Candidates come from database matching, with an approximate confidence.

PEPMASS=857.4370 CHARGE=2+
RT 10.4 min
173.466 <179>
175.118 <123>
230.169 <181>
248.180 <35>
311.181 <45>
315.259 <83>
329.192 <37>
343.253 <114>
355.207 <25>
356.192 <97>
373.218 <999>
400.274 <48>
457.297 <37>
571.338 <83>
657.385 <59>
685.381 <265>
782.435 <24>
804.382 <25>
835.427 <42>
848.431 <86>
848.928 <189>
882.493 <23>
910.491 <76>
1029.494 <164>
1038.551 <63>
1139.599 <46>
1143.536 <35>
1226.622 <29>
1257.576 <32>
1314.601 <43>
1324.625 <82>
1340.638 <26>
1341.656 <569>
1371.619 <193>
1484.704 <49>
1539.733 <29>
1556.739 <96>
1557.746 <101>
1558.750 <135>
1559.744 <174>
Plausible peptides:
1. [+229.1629]-LGGNNPQQTSDPTR (very high, 99%)
Mods: a TMT 6/10/11-plex tag on the N-terminus
Formula: C67[13C]4H117N22[15N]O26
Calculated monoisotopic mass: 1712.8645 Da
Bonds covered: 12 of 13
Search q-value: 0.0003
From protein: DNA binding domain with preference for A/T rich regions-like protein (CTHT_0059360, G0SEQ8)
Species: Chaetomium thermophilum
Neutral mass: 1712.859 Da
Marked peaks:
175.12	y1 +R
373.22	y3 +PT
804.38	y7
1029.49	y9 +PQ
1143.54	y10 +N
1257.58	y11 +N
1314.60	y12 +G
1371.62	y13 +G
343.25	b1 +[+229.1629]-L
400.27	b2 +G
457.30	b3 +G
571.34	b4 +N
685.38	b5 +N
782.44	b6 +P
910.49	b7 +Q
1038.55	b8 +Q
1139.60	b9 +T
1226.62	b10 +S
1341.66	b11 +D
355.21	y3-H2O
356.19	y3-NH3
1324.63	b11-NH3
315.26	a1
657.39	a5
882.49	a7
848.43	parent-H2O++
848.93	parent-NH3++
230.17	cleaved tag

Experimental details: In terms of species, the sample is from Thermochaetoides thermophila. The sample: strain: CGMCC 3.17990; material: mycelium; medium: CCM medium; time: 3 days growth; temperature: 30, 50 and 55 °C mixed in one TMT set; fraction: 17. Proteolysis: trypsin. These are HCD spectra acquired on Q Exactive Plus.